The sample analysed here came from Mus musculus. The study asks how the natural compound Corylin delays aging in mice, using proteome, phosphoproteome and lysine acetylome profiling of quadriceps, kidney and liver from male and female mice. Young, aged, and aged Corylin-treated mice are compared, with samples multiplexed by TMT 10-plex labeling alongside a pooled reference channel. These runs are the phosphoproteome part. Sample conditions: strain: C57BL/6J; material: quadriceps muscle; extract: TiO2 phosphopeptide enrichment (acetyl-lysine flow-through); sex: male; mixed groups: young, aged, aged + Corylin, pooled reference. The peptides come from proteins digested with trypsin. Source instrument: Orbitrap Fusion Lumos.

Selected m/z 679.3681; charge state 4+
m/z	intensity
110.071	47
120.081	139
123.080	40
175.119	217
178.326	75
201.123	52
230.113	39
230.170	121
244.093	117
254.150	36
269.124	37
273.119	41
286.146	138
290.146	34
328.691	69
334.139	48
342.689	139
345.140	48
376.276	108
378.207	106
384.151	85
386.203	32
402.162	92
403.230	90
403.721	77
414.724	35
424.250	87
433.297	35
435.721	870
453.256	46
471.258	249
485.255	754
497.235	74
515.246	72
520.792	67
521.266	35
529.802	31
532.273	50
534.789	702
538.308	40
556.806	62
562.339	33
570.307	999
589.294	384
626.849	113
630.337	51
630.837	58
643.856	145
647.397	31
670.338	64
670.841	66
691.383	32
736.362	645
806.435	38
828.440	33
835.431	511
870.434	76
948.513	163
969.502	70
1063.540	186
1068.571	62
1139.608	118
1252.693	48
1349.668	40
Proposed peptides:
1. (tmt)-GHM(ox)LADVVAIIGTQDIVFGEIDR (prob. 99%)
Mods: a TMT 6/10/11-plex tag on the N-terminus and oxidation on M3 | Formula: C117[13C]4H197N30[15N]O37S | Monoisotopic mass: 2713.4312 Da | Precursor error: +4.5 ppm | Matched intensity: 81% | Cleavages seen: 19 of 22 | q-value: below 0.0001 | Protein: NADH dehydrogenase [ubiquinone] iron-sulfur protein 2, mitochondrial (Ndufs2, Q91WD5) | Location: 441-463 | Taxon: Mus musculus | Measured neutral mass: 2713.443 Da
Labelled peaks:
110.071 → immonium H
120.081 → immonium F
175.119 → y1
230.113 → internal TQ
230.170 → tag ion
244.093 → internal QD
273.119 → y2-NH3
286.146 → b3^2
290.146 → y2
334.139 → internal FGE
342.689 → b4^2
345.140 → internal TQD
378.207 → b5^2
386.203 → y3-NH3
402.162 → internal GTQD
403.230 → y3
424.250 → b2
435.721 → b6^2
485.255 → b7^2
515.246 → y4-NH3
532.273 → y4
534.789 → b8^2
570.307 → b9^2
589.294 → y5
626.849 → b10^2
736.362 → y6
806.435 → b6-CH4SO
835.431 → y7
870.434 → b6
948.513 → y8
969.502 → b7
1063.540 → y9
1068.571 → b8
1139.608 → b9
1252.693 → b10
1349.668 → y12